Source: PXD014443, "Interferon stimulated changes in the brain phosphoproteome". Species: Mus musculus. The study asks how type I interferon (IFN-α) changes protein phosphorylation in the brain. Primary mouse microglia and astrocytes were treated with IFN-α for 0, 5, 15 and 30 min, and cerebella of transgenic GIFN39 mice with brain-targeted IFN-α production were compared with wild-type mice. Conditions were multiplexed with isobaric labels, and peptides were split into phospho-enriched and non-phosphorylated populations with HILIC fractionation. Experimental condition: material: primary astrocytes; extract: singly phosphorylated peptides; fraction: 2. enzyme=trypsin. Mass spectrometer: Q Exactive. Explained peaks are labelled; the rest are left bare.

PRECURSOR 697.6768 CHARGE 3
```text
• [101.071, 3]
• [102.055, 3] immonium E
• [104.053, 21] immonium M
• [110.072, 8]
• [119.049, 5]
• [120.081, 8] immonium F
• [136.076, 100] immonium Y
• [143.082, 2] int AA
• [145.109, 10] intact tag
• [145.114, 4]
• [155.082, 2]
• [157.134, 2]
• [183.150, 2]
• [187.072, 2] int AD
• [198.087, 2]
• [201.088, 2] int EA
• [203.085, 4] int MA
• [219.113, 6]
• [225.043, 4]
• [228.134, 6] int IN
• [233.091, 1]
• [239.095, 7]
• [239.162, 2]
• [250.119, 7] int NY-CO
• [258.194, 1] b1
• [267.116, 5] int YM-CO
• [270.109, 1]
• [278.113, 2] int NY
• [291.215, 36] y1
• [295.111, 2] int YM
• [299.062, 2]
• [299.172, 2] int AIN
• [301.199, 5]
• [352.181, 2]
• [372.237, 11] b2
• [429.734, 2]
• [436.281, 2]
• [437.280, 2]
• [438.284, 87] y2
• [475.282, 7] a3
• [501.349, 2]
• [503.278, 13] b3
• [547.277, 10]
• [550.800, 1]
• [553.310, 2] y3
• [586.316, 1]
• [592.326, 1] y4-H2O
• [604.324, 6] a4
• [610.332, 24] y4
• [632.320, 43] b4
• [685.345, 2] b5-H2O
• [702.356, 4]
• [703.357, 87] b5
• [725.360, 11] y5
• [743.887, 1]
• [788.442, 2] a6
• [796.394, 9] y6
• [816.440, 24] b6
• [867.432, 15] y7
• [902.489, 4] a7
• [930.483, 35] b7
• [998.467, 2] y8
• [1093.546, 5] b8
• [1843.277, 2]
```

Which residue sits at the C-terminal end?
Lysine, i.e. K.

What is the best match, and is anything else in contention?
1. (itraq4)-LNMEAINYMAADGDFK(itraq4) (secure, 99%)

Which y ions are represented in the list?
y1, y2, y3, y4, y5, y6, y7 and y8.